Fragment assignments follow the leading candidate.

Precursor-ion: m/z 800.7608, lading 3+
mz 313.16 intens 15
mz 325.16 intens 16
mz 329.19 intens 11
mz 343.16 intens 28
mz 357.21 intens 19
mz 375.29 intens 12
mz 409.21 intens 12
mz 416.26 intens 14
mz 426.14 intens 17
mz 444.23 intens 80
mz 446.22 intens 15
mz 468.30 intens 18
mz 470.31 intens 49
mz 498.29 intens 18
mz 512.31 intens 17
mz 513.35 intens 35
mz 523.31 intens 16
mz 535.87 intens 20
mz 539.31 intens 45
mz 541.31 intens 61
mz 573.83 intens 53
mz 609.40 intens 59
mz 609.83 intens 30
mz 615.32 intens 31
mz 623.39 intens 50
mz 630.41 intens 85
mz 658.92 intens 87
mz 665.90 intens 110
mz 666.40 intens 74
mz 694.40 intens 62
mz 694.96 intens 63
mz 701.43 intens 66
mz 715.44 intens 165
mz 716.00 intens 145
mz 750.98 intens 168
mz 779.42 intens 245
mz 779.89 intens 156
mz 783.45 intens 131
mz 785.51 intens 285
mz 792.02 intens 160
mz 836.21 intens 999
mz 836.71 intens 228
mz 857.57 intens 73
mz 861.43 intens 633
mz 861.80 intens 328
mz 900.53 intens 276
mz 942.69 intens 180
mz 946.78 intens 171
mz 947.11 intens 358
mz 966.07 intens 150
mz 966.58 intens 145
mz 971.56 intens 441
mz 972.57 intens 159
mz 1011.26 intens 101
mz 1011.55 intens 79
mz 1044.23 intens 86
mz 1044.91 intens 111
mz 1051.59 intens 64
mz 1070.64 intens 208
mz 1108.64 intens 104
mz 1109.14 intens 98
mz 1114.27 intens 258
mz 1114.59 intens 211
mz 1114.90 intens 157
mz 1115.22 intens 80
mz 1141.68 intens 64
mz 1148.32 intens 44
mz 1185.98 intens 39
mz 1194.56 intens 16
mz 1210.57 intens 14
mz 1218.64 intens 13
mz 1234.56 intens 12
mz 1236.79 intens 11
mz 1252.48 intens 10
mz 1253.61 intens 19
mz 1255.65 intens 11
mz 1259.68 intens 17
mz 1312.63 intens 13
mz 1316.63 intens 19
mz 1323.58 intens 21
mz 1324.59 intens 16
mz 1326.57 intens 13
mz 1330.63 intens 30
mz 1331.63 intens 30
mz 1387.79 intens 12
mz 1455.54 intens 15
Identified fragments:
m/z 785.51: y7
m/z 900.53: y8
m/z 971.56: y9
m/z 1070.64: y10
m/z 535.87: y10++
m/z 1141.68: y11
m/z 966.07: y18++
m/z 701.43: y20+++
m/z 1108.64: y21++
m/z 541.31: b6
m/z 573.83: b11++
m/z 630.41: b12++
m/z 1330.63: b13
m/z 665.90: b13++
m/z 715.44: b14++
m/z 750.98: b15++
m/z 513.35: a6
m/z 972.57: y9 isotope
m/z 1331.63: b13 isotope
Suggested sequence: IADGIAPEHLELAVADPEALLDK (high)
Elemental formula: C107H174N26O36 | Monoisotopic mass: 2399.2584 Da | Explained intensity: 28% | Cleavages seen: 10 of 22 | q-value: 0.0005 | From protein: Histidinol dehydrogenase (hisD, A0A1E7YM99) | Protein's organism: Acidithiobacillus caldus

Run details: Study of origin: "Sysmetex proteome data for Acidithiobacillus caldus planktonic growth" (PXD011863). Species of origin: Acidithiobacillus caldus. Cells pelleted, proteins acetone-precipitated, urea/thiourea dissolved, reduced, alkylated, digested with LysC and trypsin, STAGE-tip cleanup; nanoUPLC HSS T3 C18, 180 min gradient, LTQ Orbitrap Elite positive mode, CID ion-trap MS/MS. Recorded for this sample: material: planktonic cells. Cleavage enzyme: trypsin. Spectra from LTQ Orbitrap Elite. Fragment masses are of low resolution, good to about 0.5 m/z.